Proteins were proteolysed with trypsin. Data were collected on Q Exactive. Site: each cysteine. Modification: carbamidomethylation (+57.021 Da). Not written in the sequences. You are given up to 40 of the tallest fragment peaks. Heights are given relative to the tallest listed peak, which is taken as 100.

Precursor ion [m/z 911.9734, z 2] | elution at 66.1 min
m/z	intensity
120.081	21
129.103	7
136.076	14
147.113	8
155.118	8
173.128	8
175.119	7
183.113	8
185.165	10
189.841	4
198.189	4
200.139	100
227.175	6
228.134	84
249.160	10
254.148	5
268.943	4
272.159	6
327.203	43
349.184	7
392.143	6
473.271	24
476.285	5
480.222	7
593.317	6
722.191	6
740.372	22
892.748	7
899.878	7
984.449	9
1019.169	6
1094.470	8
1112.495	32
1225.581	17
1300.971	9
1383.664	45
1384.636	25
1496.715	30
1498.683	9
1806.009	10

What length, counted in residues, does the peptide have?
Length: 16 residues.

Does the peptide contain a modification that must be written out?
Yes. Modification(s): oxidation on M13.

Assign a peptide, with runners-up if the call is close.
NLVLGTLQEDFIM[Oxidation]SAR [very high]

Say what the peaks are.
[(120.08, "F immonium"), (175.12, "y1"), (200.14, "a2"), (228.13, "b2"), (254.15, "internal LGT-18"), (272.16, "internal LGT"), (327.20, "b3"), (392.14, "internal EDF"), (480.22, "y4"), (593.32, "y5"), (740.37, "y6"), (984.45, "y8"), (1112.50, "y9"), (1225.58, "y10"), (1383.66, "y12"), (1496.72, "y13")]

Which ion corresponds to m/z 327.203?
Ion b3 is the peak at m/z 327.203: the first 3 residues (NLV), charge 1+.